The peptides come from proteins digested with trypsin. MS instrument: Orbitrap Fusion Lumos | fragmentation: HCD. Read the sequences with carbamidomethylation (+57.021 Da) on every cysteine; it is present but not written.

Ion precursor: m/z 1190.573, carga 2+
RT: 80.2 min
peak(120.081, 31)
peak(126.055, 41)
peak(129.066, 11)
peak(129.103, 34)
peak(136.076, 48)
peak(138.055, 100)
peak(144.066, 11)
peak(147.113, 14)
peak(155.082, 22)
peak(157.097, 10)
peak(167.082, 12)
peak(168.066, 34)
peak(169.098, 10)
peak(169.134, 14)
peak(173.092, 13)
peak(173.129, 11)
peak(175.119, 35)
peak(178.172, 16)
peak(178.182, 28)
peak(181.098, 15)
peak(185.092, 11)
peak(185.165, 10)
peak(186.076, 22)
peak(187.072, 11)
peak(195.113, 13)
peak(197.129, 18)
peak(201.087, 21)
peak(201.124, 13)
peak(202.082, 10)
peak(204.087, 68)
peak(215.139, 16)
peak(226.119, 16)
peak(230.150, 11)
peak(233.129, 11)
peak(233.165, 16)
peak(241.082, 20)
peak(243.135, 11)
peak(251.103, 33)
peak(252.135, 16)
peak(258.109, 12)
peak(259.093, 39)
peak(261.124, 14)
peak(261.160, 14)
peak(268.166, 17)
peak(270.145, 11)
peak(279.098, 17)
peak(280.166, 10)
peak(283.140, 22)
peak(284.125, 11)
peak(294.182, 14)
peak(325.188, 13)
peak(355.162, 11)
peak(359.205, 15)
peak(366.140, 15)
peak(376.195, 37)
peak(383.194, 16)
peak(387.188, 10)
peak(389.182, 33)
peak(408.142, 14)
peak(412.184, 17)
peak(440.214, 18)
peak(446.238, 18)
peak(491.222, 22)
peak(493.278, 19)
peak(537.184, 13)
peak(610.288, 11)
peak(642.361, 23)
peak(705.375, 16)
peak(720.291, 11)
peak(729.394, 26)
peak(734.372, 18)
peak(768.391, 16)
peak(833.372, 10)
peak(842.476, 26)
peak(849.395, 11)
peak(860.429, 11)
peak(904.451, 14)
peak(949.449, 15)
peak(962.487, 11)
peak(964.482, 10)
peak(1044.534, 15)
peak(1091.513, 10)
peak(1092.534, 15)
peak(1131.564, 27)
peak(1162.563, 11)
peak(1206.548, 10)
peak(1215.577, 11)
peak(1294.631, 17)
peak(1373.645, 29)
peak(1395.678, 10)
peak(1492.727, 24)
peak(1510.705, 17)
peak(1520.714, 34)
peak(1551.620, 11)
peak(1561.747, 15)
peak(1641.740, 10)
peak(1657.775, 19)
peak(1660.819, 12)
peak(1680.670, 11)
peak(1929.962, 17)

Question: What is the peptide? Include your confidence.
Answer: IFFSDIHFGNIQQINDDGSGR (0.99)

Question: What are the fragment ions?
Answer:
120.081 → imm F
175.119 → y1
233.165 → a2
261.160 → b2
376.195 → y4
491.222 → y5
610.288 → b5
720.291 → y7
833.372 → y8
860.429 → b7
1373.645 → y13
1520.714 → y14
1657.775 → y15

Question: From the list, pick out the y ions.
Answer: y1, y4, y5, y7, y8, y13, y14 and y15.